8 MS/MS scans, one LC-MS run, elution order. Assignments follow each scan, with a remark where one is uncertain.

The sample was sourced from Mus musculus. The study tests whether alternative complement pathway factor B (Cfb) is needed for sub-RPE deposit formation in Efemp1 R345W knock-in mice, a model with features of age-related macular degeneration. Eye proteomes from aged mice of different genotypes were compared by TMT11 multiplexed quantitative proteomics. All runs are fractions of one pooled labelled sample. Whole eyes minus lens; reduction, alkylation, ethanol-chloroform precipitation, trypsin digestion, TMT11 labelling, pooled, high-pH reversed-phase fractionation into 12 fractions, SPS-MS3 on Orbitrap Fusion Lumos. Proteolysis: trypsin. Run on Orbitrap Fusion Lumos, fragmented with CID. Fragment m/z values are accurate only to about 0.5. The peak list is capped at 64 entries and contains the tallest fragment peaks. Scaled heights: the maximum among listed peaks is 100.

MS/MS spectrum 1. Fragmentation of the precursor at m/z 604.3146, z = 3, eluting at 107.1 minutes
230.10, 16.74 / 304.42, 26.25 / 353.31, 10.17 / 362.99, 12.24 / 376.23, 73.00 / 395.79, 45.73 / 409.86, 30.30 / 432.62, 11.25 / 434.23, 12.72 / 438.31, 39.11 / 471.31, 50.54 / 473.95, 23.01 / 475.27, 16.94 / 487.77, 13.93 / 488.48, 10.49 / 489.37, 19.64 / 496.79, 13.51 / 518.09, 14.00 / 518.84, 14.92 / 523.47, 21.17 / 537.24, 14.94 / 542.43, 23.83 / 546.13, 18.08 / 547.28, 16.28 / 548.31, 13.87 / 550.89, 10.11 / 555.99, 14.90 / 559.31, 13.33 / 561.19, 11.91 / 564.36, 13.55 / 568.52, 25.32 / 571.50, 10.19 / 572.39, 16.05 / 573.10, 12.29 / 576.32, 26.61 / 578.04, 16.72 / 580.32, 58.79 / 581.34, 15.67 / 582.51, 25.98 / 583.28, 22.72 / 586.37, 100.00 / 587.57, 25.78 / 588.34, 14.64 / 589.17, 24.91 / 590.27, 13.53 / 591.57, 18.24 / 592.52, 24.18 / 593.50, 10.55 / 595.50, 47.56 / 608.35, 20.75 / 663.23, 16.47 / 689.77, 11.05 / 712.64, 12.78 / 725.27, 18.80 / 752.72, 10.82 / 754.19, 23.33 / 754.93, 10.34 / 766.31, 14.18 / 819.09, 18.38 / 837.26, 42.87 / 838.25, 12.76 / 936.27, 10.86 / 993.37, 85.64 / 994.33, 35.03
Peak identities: 766.31 (y5) | 837.26 (y6) | 993.37 (y8) | 471.31 (b2) | 608.35 (b3) | 353.31 (b4²⁺) | 409.86 (b5²⁺) | 438.31 (b6²⁺) | 487.77 (b7²⁺) | 523.47 (b8²⁺) | 689.77 (b10²⁺) | 819.09 (b12²⁺) | 580.32 (a3) | 838.25 (y6+i) | 994.33 (y8+i)
Candidates:
* [TMT6plex]-LQHPLGVAW[Dioxidation]DEER	85%
Modifications: a TMT 6/10/11-plex tag on the N-terminus and dioxidation on W9 | Precursor error: +0.4 ppm | Share of listed intensity explained: 31% | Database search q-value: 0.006

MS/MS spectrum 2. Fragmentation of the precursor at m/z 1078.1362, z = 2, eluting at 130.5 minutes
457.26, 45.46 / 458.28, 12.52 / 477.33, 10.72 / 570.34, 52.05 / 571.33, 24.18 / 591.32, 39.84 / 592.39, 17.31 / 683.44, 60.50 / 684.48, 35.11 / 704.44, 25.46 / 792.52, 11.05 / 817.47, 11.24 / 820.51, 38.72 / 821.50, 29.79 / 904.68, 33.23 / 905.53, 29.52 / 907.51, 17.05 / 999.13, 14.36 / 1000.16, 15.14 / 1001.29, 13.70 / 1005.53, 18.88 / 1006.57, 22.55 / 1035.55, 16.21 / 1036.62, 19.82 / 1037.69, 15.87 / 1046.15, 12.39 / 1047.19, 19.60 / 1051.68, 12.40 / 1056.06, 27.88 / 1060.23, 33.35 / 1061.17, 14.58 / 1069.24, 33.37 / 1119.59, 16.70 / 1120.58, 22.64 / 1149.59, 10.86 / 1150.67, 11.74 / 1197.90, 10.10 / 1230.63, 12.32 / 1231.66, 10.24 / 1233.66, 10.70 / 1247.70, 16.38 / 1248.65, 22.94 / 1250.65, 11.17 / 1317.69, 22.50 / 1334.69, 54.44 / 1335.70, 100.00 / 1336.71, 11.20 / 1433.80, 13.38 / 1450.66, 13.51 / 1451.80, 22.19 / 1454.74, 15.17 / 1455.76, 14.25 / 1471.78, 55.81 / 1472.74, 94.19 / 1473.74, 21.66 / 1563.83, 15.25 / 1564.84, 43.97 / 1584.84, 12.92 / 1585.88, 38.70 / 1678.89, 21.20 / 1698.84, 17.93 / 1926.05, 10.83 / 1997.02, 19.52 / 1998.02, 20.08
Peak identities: 477.33 (y2) | 591.32 (y3) | 704.44 (y4) | 817.47 (y5) | 904.68 (y6) | 1005.53 (y7) | 1119.59 (y8) | 1247.70 (y9) | 1334.69 (y10) | 1471.78 (y11) | 1584.84 (y12) | 457.26 (b2) | 570.34 (b3) | 683.44 (b4) | 820.51 (b5) | 907.51 (b6) | 1035.55 (b7) | 1149.59 (b8) | 1250.65 (b9) | 1450.66 (b11) | 1563.83 (b12) | 1230.63 (y9-NH3) | 1317.69 (y10-NH3) | 1454.74 (y11-NH3) | 1233.66 (b9-NH3) | 1433.80 (b11-NH3) | 792.52 (a5) | 458.28 (b2+i) | 571.33 (b3+i) | 592.39 (y3+i) | 684.48 (b4+i) | 1231.66 (y9-NH3+i) | 1455.76 (y11-NH3+i)
Candidates:
* [TMT6plex]-VQLLHSQNTSLINTK[TMT6plex] selected as M+1	99%
Modifications: a TMT 6/10/11-plex tag on the N-terminus and a TMT 6/10/11-plex tag on K15 | Share of listed intensity explained: 49% | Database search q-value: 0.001

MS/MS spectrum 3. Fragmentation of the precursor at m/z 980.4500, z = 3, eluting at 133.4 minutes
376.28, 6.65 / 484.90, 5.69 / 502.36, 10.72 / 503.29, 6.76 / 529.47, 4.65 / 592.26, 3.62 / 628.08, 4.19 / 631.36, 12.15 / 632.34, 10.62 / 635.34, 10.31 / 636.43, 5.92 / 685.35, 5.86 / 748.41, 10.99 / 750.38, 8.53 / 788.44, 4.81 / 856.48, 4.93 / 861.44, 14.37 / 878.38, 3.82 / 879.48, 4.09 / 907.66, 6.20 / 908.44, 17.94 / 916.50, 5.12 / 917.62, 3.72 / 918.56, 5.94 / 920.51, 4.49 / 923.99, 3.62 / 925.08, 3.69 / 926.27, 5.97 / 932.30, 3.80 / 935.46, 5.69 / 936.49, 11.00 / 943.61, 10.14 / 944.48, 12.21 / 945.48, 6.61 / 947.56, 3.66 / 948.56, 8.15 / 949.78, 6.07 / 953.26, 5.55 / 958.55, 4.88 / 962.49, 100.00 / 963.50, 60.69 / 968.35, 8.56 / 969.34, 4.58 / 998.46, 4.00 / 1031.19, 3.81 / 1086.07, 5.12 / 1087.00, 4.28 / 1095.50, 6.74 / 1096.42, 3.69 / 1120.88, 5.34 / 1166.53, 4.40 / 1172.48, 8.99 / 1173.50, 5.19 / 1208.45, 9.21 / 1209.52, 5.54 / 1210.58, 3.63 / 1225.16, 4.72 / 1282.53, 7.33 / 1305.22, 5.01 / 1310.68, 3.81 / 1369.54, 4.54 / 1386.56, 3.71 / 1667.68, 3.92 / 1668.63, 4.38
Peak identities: 376.28 (y1) | 685.35 (y4) | 856.48 (y6) | 943.61 (y7) | 529.47 (y8²⁺) | 1172.48 (y9) | 1386.56 (y11) | 1031.19 (y17²⁺) | 635.34 (b3) | 750.38 (b4) | 878.38 (b5) | 935.46 (b6) | 1095.50 (b7) | 1208.45 (b8) | 1667.68 (b12) | 998.46 (b15²⁺) | 1086.07 (y18-H2O²⁺) | 861.44 (b5-NH3) | 1096.42 (b7+i) | 1173.50 (y9+i) | 1209.52 (b8+i) | 1668.63 (b12+i)
Candidates:
* [TMT6plex]-EEFDQGC[Carbamidomethyl]LC[Carbamidomethyl]LADVDNSGNGHDK[TMT6plex] selected as M+1	90%
* [TMT6plex]-EEFDQ[Deamidated]GC[Carbamidomethyl]LC[Carbamidomethyl]LADVDNSGNGHDK[TMT6plex]	10%
The 1 Da shift has two readings: isotope or deamidation.
Modifications: a TMT 6/10/11-plex tag on the N-terminus, carbamidomethylation on C7, carbamidomethylation on C9 and a TMT 6/10/11-plex tag on K22 | Share of listed intensity explained: 25% | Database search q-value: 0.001

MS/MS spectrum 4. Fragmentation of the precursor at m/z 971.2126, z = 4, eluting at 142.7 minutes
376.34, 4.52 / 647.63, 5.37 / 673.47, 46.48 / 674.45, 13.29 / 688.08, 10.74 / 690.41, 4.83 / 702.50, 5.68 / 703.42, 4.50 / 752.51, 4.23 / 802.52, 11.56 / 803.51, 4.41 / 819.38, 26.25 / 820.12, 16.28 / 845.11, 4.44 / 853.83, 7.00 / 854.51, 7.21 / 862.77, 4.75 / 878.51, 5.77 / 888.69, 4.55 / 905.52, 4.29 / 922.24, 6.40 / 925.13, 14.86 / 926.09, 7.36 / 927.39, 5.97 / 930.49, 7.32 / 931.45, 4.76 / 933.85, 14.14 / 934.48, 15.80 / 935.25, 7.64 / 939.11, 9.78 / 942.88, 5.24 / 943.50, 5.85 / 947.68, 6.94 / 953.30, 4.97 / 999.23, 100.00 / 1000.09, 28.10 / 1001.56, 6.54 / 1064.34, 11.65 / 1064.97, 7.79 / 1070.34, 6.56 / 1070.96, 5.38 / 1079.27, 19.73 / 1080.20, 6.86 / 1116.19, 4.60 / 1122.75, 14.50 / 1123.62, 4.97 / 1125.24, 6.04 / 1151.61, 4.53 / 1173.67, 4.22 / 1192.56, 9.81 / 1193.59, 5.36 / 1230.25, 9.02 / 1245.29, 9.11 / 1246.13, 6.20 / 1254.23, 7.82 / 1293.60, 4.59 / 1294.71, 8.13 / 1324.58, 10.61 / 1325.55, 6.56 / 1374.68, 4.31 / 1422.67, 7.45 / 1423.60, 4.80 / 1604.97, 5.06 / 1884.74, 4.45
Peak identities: 376.34 (y1) | 673.47 (y4) | 802.52 (y5) | 930.49 (y6) | 1001.56 (y7) | 1374.68 (y10) | 688.08 (y10²⁺) | 752.51 (y11²⁺) | 922.24 (y14²⁺) | 999.23 (y16²⁺) | 1079.27 (y17²⁺) | 1122.75 (y18²⁺) | 1230.25 (y20²⁺) | 1294.71 (y21²⁺) | 690.41 (b5) | 878.51 (b7) | 1192.56 (b11) | 1293.60 (b12) | 1422.67 (b13) | 819.38 (b15²⁺) | 1884.74 (b17) | 942.88 (b17²⁺) | 1125.24 (b21²⁺) | 1254.23 (b23²⁺) | 1604.97 (b29²⁺) | 933.85 (b17-H2O²⁺) | 1116.19 (b21-H2O²⁺) | 1245.29 (b23-H2O²⁺) | 674.45 (y4+i) | 803.51 (y5+i) | 931.45 (y6+i) | 1193.59 (b11+i) | 1423.60 (b13+i)
Candidates:
* [TMT6plex]-GSTSQSTSGGLTENTSC[Carbamidomethyl]PGPIEEPFEAQEPAEK[TMT6plex] selected as M+1	45%
* [TMT6plex]-GSTSQSTSGGLTEN[Deamidated]TSC[Carbamidomethyl]PGPIEEPFEAQEPAEK[TMT6plex]	5%
The 1 Da shift has two readings: isotope or deamidation.

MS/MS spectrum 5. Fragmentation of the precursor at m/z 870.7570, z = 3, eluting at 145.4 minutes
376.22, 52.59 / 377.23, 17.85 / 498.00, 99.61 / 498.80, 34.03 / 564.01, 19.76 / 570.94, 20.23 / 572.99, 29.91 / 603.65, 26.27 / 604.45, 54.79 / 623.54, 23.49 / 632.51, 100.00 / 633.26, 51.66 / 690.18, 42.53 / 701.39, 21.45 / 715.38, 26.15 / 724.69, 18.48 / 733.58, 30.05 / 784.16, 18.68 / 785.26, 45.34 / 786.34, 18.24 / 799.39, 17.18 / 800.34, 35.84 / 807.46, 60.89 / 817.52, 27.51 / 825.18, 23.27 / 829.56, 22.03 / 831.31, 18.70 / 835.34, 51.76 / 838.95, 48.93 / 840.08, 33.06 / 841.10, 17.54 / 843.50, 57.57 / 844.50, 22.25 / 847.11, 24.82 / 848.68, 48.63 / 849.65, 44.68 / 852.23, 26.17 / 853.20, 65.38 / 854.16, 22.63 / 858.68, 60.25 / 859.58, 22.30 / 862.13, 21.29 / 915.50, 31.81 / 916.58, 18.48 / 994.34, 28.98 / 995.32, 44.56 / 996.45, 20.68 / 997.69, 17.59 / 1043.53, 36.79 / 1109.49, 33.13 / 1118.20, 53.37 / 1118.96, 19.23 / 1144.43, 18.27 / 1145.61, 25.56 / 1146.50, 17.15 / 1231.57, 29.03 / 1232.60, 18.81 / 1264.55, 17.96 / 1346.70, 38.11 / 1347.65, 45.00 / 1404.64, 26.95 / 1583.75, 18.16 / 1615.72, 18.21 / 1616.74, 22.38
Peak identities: 376.22 (y1) | 994.34 (y6) | 498.00 (y6²⁺) | 1109.49 (y7) | 632.51 (y9²⁺) | 690.18 (y10²⁺) | 733.58 (y11²⁺) | 784.16 (y12²⁺) | 715.38 (b4) | 915.50 (b6) | 1145.61 (b8) | 1347.65 (b10) | 1404.64 (b11) | 1616.74 (b13) | 995.32 (b16²⁺) | 1118.20 (b18²⁺) | 848.68 (y13²⁺ or b14-H2O²⁺) | 377.23 (y1+i) | 916.58 (b6+i) | 1146.50 (b8+i)
Candidates:
* [TMT6plex]-LLMQAEQ[Deamidated]TSDGPDPC[Carbamidomethyl]DM[Oxidation]VK[TMT6plex]	30%

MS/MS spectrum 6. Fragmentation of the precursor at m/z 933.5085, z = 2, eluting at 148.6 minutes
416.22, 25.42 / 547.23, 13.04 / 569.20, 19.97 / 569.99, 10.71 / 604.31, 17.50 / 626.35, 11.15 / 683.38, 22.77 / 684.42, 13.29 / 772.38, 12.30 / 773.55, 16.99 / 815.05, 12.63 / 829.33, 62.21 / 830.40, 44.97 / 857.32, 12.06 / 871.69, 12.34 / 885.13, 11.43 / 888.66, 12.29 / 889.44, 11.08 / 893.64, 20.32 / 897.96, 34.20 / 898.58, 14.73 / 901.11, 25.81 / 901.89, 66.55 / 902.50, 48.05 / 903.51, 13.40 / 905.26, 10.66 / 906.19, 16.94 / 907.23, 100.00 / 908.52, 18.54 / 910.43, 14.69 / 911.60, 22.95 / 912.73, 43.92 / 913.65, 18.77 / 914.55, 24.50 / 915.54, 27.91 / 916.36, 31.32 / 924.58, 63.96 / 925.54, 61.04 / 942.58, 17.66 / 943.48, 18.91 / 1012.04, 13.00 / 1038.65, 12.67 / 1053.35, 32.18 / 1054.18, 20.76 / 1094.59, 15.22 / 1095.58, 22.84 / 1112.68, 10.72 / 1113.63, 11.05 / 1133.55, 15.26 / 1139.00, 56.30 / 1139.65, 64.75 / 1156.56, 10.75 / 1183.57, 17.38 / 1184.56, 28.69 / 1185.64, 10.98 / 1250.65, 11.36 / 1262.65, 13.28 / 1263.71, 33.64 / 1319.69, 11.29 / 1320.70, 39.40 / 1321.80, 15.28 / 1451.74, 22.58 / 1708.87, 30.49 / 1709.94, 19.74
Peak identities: 683.38 (y7) | 1094.59 (y12) | 1319.69 (y15) | 547.23 (b3) | 604.31 (b4) | 772.38 (b6) | 829.33 (b7) | 942.58 (b8) | 1183.57 (b11) | 914.55 (a8) | 416.22 (b2 or y4) | 1262.65 (y14 or b12-H2O) | 684.42 (y7+i)
Candidates:
* [TMT6plex]-GEMGPAGIP[Oxidation]GAPGLIGAR	40%

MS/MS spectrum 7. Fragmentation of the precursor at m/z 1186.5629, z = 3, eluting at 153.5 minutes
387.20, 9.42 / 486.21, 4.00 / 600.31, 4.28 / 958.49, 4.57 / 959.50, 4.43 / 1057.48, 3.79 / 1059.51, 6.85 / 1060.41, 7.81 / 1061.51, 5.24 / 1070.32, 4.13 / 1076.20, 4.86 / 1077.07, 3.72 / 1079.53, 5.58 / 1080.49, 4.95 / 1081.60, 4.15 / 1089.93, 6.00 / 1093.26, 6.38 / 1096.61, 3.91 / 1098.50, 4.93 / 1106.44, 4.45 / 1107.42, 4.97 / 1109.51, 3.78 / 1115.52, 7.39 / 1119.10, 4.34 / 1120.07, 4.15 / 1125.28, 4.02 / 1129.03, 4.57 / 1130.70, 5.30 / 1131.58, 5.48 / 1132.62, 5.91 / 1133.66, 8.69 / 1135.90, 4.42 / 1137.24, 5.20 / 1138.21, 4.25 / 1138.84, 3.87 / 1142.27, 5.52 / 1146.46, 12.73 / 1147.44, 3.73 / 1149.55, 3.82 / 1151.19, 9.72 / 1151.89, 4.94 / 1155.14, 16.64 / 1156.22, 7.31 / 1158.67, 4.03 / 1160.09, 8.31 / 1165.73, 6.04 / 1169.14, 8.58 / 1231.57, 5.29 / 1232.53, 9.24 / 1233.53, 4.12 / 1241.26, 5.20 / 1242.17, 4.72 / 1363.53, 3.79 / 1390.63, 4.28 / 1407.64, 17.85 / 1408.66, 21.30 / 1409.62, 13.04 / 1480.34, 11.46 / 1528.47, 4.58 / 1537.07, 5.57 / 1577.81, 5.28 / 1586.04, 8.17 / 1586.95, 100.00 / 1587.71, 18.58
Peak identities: 387.20 (y3) | 486.21 (y4) | 600.31 (y5) | 958.49 (y9) | 1059.51 (y10) | 1130.70 (y11) | 1231.57 (y12) | 1125.28 (y21²⁺) | 1079.53 (b9) | 1407.64 (b12) | 1586.04 (b29²⁺) | 1390.63 (b12-NH3)
Candidates:
* [TMT6plex]-SSDASSESVQTVSQM[Oxidation]EVQSLTATSEAANVPDR selected as M+1	60%
* [TMT6plex]-SSDASSESVQTVSQM[Oxidation]EVQ[Deamidated]SLTATSEAANVPDR	10%
* [TMT6plex]-SSDASSESVQTVSQ[Deamidated]M[Oxidation]EVQSLTATSEAANVPDR	10%

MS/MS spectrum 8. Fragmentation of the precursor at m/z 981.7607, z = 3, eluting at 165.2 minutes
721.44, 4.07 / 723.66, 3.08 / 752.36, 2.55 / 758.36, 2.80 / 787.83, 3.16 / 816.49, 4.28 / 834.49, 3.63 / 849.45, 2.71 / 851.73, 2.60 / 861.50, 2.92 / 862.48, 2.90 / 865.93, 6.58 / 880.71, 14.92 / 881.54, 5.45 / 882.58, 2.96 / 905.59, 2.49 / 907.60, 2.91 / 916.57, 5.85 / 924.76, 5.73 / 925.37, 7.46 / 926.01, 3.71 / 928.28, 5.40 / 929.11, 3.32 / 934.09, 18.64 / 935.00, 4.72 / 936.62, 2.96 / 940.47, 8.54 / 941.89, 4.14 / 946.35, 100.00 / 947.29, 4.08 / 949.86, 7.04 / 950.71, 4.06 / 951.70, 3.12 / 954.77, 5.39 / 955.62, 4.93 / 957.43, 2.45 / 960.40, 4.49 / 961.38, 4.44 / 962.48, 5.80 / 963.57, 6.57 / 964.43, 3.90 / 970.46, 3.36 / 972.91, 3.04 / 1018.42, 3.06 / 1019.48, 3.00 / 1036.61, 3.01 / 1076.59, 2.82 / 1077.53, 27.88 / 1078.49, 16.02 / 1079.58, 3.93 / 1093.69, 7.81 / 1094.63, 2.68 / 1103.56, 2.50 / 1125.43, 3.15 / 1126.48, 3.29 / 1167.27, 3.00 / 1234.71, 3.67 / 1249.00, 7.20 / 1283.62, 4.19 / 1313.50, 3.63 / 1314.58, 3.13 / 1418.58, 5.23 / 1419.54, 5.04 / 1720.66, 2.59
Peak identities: 758.36 (y5) | 1125.43 (y8) | 934.09 (y14²⁺) | 721.44 (b4) | 834.49 (b5) | 962.48 (b6) | 1077.53 (b7) | 1418.58 (b10) | 816.49 (b5-H2O) | 1078.49 (b7+i) | 1419.54 (b10+i)
Candidates:
* [TMT6plex]-QAYEIQDPEDWDVHDDFYC[Carbamidomethyl]P[Oxidation]R	35%